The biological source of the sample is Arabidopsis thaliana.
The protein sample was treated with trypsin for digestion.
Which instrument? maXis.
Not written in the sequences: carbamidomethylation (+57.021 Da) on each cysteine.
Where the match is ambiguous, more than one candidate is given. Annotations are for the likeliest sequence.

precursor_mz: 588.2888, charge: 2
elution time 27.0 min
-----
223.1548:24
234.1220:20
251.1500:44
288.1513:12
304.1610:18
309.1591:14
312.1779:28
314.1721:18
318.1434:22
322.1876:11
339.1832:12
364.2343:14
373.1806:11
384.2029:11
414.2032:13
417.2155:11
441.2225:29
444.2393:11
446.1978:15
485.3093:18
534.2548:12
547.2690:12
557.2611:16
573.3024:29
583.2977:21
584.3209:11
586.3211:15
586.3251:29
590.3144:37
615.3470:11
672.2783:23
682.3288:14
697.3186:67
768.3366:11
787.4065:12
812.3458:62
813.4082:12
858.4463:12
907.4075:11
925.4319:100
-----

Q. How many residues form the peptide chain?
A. Residue count: 9.

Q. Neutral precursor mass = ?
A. Evaluating 2 × (m/z − 1.00728) gives 1174.563 Da.

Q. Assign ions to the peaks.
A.
y2 +ER 304.1610
y4 +TE 534.2548
y5 +Y 697.3186
y6 +D 812.3458
y7 +L 925.4319
b2 +LH 251.1500
b3 +L 364.2343
a2 223.1548

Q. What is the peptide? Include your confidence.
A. LHLDYTEER
P(correct): 0.99
Other possibilities: -